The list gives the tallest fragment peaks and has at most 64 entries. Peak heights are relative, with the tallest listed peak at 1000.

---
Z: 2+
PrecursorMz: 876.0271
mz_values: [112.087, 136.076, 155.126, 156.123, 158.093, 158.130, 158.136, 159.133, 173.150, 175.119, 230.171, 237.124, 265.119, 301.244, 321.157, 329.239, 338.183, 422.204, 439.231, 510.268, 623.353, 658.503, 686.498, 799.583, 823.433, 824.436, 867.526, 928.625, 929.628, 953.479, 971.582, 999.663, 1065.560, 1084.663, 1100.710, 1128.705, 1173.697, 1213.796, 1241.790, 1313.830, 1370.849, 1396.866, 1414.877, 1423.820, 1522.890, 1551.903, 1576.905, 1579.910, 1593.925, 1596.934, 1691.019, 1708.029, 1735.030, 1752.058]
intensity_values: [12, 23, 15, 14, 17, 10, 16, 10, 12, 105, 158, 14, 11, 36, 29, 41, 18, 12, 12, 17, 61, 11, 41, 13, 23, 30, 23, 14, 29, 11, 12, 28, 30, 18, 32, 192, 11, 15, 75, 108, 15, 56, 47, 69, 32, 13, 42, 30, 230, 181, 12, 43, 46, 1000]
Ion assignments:
imm(R-NH3)	112.087
imm(Y)	136.076
y1-NH3+	158.093
y1+	175.119
cleaved tag	230.171
a1+	301.244
y2-NH3+	321.157
b1+	329.239
y2+	338.183
y3-NH3+	422.204
y3+	439.231
y4+	510.268
y5+	623.353
a2+	658.503
b2+	686.498
b3+	799.583
y7+	823.433
b4+	928.625
b5+	999.663
y9+	1065.560
a6+	1100.710
b6+	1128.705
a7+	1213.796
b7+	1241.790
Likeliest peptide: (tmt)-VK(tmt)LEAEIATYR [99%]
PTMs: a TMT 6/10/11-plex tag on the N-terminus and a TMT 6/10/11-plex tag on K2; Monoisotopic mass: 1750.0395 Da; Error: +0.1 ppm; Backbone bonds with an ion: 10 of 10; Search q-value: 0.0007; Source protein: Keratin, type I cytoskeletal 18 (KRT18, P05783); Species: Homo sapiens; Measured neutral mass: 1750.040 Da; Order not shown by the fragments: none

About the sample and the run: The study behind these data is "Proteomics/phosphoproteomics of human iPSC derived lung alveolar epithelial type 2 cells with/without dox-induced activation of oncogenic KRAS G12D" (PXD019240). Organism: Homo sapiens. Conditions of this sample: strain: iPSC line with NKX2-1 GFP and SFTPC tdTomato reporters; material: iPSC-derived alveolar epithelial type 2 cells; genotype: doxycycline-inducible KRAS G12D in AAVS1; extract: whole proteome; tmt mix: doxycycline vs vehicle. Proteolysis was carried out with trypsin. The experiment used Q Exactive HF-X as its mass spectrometer. Processing: isotope clusters collapsed and converted to charge 1; other peaks left as measured.